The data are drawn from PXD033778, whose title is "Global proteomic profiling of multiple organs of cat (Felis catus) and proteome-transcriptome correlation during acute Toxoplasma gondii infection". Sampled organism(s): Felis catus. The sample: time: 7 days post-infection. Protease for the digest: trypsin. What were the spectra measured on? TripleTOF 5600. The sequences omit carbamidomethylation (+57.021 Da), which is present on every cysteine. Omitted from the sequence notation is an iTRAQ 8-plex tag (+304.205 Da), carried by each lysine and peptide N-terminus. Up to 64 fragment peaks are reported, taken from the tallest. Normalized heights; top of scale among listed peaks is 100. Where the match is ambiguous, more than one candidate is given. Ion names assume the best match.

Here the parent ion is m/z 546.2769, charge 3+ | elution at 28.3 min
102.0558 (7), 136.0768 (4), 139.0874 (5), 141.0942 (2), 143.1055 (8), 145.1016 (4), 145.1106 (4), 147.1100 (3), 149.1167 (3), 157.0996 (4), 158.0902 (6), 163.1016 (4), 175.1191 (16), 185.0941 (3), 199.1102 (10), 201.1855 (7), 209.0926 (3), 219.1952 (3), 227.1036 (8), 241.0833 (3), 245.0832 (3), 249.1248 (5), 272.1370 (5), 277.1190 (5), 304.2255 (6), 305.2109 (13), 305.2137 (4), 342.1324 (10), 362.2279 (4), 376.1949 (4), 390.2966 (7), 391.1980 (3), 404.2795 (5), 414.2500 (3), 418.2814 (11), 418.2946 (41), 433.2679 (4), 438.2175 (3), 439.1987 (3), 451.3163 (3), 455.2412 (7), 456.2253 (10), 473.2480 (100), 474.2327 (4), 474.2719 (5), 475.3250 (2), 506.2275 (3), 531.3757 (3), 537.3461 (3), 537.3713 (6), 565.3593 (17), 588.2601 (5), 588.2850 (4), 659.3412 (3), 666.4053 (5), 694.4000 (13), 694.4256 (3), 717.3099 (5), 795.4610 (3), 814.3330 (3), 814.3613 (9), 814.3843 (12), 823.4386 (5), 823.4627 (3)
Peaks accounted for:
473.2480  y4
418.2946  b1
565.3593  b2
175.1191  y1
694.4000  b3
305.2109  cleaved tag
456.2253  y4-NH3
814.3613  y7
390.2966  a1
102.0558  immonium E
455.2412  y4-H2O
158.0902  y1-NH3
537.3713  a2
823.4386  b4
272.1370  y2-NH3
666.4053  a3
717.3099  y6
277.1190  int. FE
588.2850  y5
376.1949  y3
Peptide call: LFEEPEDPSNR
Certainty: strong
Formula: C64[13C]7H109N18[15N]O25 | Cleavages seen: 9 of 10 | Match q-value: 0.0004 | Residues the ladder does not order: S9-N10